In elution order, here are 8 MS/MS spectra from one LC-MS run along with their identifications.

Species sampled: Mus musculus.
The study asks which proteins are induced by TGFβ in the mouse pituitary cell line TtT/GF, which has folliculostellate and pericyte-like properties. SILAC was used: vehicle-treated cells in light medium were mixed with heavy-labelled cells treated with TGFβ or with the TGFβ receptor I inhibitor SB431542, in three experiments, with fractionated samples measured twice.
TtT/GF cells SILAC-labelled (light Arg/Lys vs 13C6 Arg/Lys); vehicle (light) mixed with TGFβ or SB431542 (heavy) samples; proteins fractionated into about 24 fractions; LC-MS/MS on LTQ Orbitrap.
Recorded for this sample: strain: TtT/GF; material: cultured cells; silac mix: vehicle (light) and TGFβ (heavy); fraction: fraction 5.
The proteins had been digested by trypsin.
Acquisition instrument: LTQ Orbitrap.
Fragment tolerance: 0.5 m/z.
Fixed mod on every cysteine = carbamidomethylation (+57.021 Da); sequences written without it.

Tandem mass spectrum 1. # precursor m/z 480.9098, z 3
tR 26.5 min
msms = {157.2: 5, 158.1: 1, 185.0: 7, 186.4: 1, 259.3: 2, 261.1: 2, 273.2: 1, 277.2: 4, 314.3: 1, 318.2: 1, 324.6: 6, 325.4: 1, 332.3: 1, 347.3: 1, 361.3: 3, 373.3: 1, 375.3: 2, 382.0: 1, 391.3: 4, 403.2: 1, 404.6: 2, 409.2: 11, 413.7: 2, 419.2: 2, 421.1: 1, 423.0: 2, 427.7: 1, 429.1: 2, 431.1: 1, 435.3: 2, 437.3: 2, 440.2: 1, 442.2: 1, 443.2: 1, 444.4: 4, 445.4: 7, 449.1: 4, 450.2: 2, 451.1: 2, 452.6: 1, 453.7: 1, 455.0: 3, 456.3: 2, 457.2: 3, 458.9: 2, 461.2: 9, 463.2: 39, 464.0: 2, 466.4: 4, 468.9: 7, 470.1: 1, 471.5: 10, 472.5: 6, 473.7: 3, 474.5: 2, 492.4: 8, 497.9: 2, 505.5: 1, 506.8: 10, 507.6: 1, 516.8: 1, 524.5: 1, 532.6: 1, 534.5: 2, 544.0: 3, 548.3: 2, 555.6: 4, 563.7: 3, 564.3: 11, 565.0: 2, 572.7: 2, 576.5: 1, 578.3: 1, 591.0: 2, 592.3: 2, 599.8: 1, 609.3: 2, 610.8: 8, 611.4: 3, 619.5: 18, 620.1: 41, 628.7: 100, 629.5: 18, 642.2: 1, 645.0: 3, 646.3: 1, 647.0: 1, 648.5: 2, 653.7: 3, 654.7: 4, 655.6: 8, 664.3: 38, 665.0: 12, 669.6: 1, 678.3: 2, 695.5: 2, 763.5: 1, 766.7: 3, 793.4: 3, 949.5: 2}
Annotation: 628.7 is y11 2+; 620.1 is y11-H2O 2+; 664.3 is y12 2+; 564.3 is y10 2+; 506.8 is y9 2+; 655.6 is y12-H2O 2+; 492.4 is y4; 185.0 is b2; 324.6 is y6 2+; 157.2 is a2; 793.4 is b7; 361.3 is y3; 645.0 is b12 2+; 648.5 is y6
Potential peptides:
  LAEDDK(+6.02)DGVMAHK(+6.02) | 99%
PTMs: a heavy SILAC label on K6 and a heavy SILAC label on K13

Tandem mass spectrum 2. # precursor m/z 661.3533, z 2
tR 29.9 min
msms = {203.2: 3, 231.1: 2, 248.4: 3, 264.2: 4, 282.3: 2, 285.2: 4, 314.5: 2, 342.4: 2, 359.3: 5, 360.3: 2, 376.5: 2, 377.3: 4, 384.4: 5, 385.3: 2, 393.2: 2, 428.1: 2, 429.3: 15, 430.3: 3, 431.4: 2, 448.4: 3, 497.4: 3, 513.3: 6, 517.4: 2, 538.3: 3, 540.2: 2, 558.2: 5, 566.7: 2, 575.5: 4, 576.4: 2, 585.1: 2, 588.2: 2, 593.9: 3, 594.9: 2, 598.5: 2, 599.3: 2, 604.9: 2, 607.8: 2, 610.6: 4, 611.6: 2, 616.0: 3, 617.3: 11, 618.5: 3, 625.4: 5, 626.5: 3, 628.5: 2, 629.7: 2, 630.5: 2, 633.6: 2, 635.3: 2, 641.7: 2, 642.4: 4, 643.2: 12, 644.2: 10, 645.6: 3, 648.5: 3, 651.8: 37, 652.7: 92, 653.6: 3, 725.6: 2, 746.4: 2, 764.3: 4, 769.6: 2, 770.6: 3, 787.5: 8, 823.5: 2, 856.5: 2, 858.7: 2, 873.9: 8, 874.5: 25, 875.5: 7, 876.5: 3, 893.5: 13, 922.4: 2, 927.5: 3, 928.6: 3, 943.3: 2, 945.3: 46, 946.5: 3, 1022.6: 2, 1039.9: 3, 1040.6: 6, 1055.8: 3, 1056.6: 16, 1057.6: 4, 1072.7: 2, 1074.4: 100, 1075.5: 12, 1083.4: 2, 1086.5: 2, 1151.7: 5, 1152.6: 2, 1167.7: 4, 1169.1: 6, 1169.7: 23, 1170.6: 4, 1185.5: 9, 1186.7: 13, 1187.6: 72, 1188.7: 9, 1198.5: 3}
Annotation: 1074.4 is y9; 652.7 is p-H2O 2+; 1187.6 is y10; 945.3 is y8; 874.5 is y7; 1169.7 is b10; 1056.6 is y9-H2O; 429.3 is y3; 893.5 is b8; 1075.5 is y9 M+1; 1188.7 is y10 M+1; 787.5 is y6; 1040.6 is b9; 558.2 is y4; 1151.7 is b10-H2O; 359.3 is b3-H2O; 377.3 is b3; 264.2 is y2-H2O; 448.4 is b4; 927.5 is y8-H2O; 946.5 is y8 M+1; 540.2 is y4-H2O; 1022.6 is b9-H2O; 231.1 is b2-NH3
Potential peptides:
  K(+6.02)IEASQTEFEK(+6.02) | 99%
PTMs: a heavy SILAC label on K1 and a heavy SILAC label on K11 | Source protein: Protein transport protein Sec31A (Sec31a, Q3UPL0) | Position in protein: 460-470 | Taxon: Mus musculus

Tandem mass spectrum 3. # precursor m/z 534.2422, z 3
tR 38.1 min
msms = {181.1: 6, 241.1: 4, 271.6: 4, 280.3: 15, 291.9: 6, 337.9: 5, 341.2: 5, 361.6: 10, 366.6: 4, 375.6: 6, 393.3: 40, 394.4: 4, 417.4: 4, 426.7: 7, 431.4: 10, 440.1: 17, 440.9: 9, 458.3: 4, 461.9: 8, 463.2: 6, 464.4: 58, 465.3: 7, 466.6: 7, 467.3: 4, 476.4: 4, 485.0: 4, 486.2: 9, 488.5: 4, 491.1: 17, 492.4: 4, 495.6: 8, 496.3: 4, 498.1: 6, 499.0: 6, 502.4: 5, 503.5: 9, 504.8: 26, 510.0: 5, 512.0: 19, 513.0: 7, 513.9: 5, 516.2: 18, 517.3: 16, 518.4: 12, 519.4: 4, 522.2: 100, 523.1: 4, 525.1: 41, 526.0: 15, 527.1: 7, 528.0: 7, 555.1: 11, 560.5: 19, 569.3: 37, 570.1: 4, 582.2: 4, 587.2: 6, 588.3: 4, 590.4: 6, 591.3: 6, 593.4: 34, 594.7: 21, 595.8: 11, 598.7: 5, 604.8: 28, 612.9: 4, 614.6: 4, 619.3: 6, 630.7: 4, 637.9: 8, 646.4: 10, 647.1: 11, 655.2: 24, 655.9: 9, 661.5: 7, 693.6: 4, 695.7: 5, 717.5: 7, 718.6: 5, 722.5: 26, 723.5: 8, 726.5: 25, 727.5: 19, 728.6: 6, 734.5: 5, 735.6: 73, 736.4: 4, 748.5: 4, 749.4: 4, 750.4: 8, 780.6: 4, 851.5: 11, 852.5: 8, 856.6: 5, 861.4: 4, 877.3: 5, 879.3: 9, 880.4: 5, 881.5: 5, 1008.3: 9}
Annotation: 735.6 is y12 2+; 464.4 is y4; 393.3 is y3; 569.3 is b9 2+; 593.4 is y5; 604.8 is b10 2+; 504.8 is b8 2+; 722.5 is y6; 726.5 is y12-H2O 2+; 655.2 is y11 2+; 440.1 is b7 2+; 280.3 is y2; 851.5 is y7; 361.6 is y6 2+; 646.4 is y11-H2O 2+; 431.4 is b7-H2O 2+ or y11-H2O 3+; 486.2 is b4; 879.3 is b7; 1008.3 is b8; 750.4 is b6; 723.5 is y6 M+1; 465.3 is y4 M+1; 181.1 is y1; 880.4 is b7 M+1; 861.4 is b7-H2O; 394.4 is y3 M+1
Potential peptides:
  MCGHTYEEEAIVR(+6.02) | 99%
PTMs: a heavy SILAC label on R13 | Source protein: E3 SUMO-protein ligase NSE2 (Nsmce2, Q91VT1) | Position in protein: 184-196 | Taxon: Mus musculus

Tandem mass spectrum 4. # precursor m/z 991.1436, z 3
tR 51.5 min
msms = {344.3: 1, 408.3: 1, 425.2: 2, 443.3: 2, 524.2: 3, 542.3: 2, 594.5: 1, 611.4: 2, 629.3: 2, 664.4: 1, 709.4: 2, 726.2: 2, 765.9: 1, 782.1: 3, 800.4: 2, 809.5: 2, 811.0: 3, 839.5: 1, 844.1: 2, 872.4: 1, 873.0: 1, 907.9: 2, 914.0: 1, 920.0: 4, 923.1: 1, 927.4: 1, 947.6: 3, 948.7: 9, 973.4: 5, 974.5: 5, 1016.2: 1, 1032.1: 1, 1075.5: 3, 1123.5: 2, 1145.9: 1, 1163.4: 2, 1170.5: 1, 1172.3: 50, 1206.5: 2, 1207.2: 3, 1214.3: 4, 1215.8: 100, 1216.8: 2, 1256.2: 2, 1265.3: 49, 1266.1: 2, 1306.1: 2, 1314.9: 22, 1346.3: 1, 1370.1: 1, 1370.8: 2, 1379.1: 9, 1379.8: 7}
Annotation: 1215.8 is y23 2+; 1172.3 is y22 2+; 1265.3 is y24 2+; 1314.9 is y25 2+; 1379.1 is y26 2+; 973.4 is y8; 920.0 is y26 3+; 782.1 is y22 3+; 524.2 is b5-H2O; 542.3 is b5; 726.2 is b7; 629.3 is b6; 1206.5 is y23-H2O 2+
Potential peptides:
  TLEVVSPSQSVTGSAGHTPYYQSPTDEK(+6.02) | 90%
PTMs: a heavy SILAC label on K28 | Source protein: Microtubule-associated protein 1B (Map1b, P14873) | Position in protein: 1312-1339 | Taxon: Mus musculus

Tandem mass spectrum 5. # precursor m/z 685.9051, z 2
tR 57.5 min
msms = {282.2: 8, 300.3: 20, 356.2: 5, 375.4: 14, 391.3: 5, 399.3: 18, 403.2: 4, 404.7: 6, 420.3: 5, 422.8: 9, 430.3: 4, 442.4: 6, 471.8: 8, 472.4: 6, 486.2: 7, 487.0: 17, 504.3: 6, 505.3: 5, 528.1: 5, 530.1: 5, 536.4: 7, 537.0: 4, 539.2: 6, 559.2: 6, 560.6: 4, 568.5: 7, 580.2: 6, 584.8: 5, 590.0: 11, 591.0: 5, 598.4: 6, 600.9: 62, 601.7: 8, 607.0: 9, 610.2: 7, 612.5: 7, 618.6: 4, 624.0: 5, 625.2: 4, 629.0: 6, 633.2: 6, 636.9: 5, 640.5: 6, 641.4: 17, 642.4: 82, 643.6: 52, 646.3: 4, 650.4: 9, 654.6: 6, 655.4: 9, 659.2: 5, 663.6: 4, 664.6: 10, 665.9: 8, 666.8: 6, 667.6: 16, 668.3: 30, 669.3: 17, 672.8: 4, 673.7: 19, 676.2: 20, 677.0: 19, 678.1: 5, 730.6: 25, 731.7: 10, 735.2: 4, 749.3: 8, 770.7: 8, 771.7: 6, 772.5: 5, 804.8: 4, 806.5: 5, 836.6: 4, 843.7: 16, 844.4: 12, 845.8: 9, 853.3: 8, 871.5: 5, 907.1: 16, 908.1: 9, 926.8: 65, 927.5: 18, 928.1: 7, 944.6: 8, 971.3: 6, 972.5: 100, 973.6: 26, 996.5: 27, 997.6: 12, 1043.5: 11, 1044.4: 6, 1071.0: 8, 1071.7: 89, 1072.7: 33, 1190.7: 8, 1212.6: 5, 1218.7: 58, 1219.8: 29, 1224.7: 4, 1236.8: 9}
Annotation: 972.5 is b8; 1071.7 is b9; 1218.7 is b10; 1072.7 is b9 M+1; 1219.8 is b10 M+1; 996.5 is y8; 973.6 is b8 M+1; 730.6 is b6; 300.3 is y2; 399.3 is y3; 487.0 is b8 2+; 641.4 is y5; 843.7 is b7; 375.4 is b3; 997.6 is y8 M+1; 731.7 is b6 M+1; 770.7 is y6; 282.2 is y2-H2O; 472.4 is b4
Potential peptides:
  VLR(+6.02)PEELEVFK(+6.02) | 99%
PTMs: a heavy SILAC label on R3 and a heavy SILAC label on K11 | Source protein: Bifunctional methylenetetrahydrofolate dehydrogenase/cyclohydrolase, mitochondrial (Mthfd2, P18155) | Position in protein: 331-341 | Taxon: Mus musculus

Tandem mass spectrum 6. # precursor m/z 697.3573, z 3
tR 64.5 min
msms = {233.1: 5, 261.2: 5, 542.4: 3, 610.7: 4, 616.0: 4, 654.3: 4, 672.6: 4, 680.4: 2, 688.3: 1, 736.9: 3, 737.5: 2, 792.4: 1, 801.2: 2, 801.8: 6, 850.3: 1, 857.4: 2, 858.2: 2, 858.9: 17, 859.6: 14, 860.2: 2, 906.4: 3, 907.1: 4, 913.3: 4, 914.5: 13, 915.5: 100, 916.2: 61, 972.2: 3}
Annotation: 915.5 is y15 2+; 858.9 is y14 2+; 801.8 is y13 2+; 233.1 is a2; 261.2 is b2; 913.3 is b15 2+; 616.0 is y10 2+; 672.6 is y11 2+; 610.7 is y15 3+; 542.4 is y9 2+; 972.2 is y16 2+; 736.9 is y12 2+
Potential peptides:
  FIIDEELFGQTHQHELK(+6.02) | 99%
PTMs: a heavy SILAC label on K17 | Source protein: E3 ubiquitin-protein ligase NEDD4 (Nedd4, P46935) | Position in protein: 687-703 | Taxon: Mus musculus

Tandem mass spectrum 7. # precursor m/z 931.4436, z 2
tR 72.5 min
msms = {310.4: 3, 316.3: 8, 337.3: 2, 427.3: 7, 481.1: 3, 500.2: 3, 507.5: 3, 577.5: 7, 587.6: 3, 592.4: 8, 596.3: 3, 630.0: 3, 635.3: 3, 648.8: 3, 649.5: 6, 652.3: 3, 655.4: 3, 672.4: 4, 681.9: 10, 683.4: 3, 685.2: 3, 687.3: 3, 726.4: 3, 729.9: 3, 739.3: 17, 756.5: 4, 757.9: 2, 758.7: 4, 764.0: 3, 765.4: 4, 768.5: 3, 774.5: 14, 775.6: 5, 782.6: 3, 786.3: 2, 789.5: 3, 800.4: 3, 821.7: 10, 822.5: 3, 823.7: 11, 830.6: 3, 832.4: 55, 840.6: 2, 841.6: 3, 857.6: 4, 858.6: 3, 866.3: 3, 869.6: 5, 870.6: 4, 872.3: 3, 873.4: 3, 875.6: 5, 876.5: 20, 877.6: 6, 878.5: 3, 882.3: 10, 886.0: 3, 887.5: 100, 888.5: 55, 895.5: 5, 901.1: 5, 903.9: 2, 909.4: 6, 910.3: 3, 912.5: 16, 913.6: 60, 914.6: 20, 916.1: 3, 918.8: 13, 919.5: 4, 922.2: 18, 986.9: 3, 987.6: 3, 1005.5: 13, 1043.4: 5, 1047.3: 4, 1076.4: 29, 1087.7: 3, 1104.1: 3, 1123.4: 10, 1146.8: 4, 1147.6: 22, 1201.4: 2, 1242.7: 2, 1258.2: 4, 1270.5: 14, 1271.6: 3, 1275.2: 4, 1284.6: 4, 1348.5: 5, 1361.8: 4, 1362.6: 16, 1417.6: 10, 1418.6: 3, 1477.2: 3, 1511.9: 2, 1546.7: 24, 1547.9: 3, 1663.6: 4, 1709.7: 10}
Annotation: 832.4 is y13 2+; 1076.4 is y8; 1546.7 is b13; 1147.6 is y9; 876.5 is y6; 922.2 is p-H2O 2+; 739.3 is y5; 1362.6 is y11; 1270.5 is b11; 1005.5 is y7; 1417.6 is b12; 681.9 is y11 2+; 882.3 is y14 2+; 1709.7 is b14; 1123.4 is b10; 592.4 is y4; 316.3 is y2; 427.3 is y3-H2O; 877.6 is y6 M+1; 1663.6 is y13; 1418.6 is b12 M+1; 1271.6 is b11 M+1; 500.2 is b4; 687.3 is a6; 786.3 is b7
Potential peptides:
  VVWDSQAAEHFFEYK(+6.02) | 99%
PTMs: a heavy SILAC label on K15 | Source protein: Chitinase domain-containing protein 1 (Chid1, Q922Q9) | Position in protein: 332-346 | Taxon: Mus musculus

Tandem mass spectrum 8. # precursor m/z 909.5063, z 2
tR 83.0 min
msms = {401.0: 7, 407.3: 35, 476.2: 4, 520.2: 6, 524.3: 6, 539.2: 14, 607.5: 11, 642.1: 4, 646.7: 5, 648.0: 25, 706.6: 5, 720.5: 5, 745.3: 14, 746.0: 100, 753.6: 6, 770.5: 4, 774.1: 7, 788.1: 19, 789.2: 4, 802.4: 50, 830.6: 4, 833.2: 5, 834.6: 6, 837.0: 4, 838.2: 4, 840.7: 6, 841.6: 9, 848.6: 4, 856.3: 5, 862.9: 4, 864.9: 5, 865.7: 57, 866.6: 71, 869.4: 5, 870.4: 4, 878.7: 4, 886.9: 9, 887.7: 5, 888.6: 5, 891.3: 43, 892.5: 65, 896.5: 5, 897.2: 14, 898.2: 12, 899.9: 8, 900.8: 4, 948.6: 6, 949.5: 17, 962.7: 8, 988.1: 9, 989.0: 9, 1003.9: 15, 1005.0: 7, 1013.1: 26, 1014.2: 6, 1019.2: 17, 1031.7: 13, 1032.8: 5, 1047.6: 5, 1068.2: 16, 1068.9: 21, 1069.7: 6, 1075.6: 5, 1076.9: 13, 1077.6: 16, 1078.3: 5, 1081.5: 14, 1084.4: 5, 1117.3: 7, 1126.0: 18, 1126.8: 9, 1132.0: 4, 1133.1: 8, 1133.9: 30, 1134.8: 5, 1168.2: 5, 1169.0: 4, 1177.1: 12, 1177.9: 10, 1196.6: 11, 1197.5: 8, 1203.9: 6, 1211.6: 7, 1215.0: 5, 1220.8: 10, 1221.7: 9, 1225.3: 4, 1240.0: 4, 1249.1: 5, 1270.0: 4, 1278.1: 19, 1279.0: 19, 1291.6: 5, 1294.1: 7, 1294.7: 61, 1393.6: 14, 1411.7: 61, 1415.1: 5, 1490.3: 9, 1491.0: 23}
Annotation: 746.0 is y13 2+; 1411.7 is b13; 1294.7 is y11; 802.4 is y14 2+; 407.3 is y3; 648.0 is y11 2+; 1491.0 is y13 or b14-H2O; 949.5 is y8; 1393.6 is y12 or b13-H2O; 607.5 is y5; 1211.6 is b11; 520.2 is y4; 524.3 is b5; 706.6 is y6; 869.4 is b8
Potential peptides:
  TLLPVPTFENVSIPER(+6.02) | 99%
PTMs: a heavy SILAC label on R16 | Source protein: Large ribosomal subunit protein uL16m (Mrpl16, Q99N93) | Position in protein: 32-47 | Taxon: Mus musculus